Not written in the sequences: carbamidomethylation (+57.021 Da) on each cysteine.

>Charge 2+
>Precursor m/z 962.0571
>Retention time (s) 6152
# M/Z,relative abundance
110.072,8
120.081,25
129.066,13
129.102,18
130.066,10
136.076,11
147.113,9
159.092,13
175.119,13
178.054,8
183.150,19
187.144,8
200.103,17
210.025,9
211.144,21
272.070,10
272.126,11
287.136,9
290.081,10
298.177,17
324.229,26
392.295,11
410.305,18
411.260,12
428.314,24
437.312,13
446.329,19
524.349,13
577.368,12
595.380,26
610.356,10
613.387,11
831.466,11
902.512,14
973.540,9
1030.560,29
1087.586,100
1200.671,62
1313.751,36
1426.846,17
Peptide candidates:
1) AQSPILLLGGAASTLLQNR [99%]
Elemental formula: C84H147N25O26
Precursor mass error: +2.5 ppm
Bond coverage: 11 of 18
From protein: 2-hydroxyacyl-CoA lyase 2 (ILVBL, A1L0T0)
Protein positions: 139-157
Taxon: Homo sapiens
Residues whose order the peaks leave open: A1-Q2, P4-I5, S13-N18
Identified fragments: 129.066 internal GA | 175.119 y1 | 183.150 internal PI-CO | 200.103 b2 | 211.144 internal PI | 287.136 b3 | 298.177 internal SPI | 324.229 internal PIL | 411.260 internal SPIL | 437.312 internal PILL | 610.356 b6 | 831.466 y7 | 902.512 y8 | 973.540 y9 | 1030.560 y10 | 1087.586 y11 | 1200.671 y12 | 1313.751 y13 | 1426.846 y14

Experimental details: Organism(s): Homo sapiens. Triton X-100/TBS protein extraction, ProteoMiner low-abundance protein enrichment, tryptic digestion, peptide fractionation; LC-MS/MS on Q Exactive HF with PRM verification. Recorded for this sample: material: colon tissue; method: LC-MS/MS, Q Exactive HF. Dissociation method: HCD.